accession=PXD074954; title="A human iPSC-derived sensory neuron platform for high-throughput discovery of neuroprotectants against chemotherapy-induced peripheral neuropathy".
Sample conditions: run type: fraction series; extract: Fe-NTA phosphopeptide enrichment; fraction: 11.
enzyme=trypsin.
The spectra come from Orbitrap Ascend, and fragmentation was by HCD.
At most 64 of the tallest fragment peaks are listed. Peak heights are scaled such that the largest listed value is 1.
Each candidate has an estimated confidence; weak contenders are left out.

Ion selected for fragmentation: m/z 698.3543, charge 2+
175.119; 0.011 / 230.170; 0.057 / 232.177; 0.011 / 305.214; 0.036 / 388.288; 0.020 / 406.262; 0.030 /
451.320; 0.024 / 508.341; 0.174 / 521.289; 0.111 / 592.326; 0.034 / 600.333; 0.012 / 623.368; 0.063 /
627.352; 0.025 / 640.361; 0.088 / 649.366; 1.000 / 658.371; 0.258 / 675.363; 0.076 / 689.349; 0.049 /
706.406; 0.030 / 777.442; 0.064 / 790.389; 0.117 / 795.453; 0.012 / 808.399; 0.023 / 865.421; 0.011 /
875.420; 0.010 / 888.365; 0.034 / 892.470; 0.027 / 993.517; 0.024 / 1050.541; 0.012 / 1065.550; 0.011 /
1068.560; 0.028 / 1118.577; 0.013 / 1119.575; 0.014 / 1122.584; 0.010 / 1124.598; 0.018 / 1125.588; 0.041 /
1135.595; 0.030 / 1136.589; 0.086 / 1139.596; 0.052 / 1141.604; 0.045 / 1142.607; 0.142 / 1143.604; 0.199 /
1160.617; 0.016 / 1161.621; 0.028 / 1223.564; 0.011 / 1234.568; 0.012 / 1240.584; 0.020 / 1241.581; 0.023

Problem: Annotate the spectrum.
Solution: 451.320 = y1 +K(+304.21); 508.341 = y2 +G; 623.368 = y3 +D; 875.420 = y5 +AT(+79.97); 406.262 = b1 +(+304.21)-T; 521.289 = b2 +D; 592.326 = b3 +A; 888.365 = b5 +T(+79.97)D; 706.406 = y4-H3PO4; 777.442 = y5-H3PO4; 892.470 = y6-H3PO4; 675.363 = b4-H3PO4; 790.389 = b5-H3PO4; 649.366 = prec-H3PO4 2+; 689.349 = prec-H2O 2+; 305.214 = intact tag

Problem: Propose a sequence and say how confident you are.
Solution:
  (+304.21)-TDAT(+79.97)DGK(+304.21) | 99%

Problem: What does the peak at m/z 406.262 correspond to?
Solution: The identity of the m/z 406.262 peak is b1: the first residue (T), charge 1+.

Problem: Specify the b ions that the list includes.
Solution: b1, b2, b3 and b5.

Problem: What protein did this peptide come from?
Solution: Microtubule-associated protein 1B (MAP1B, P46821), residues 1192 to 1198.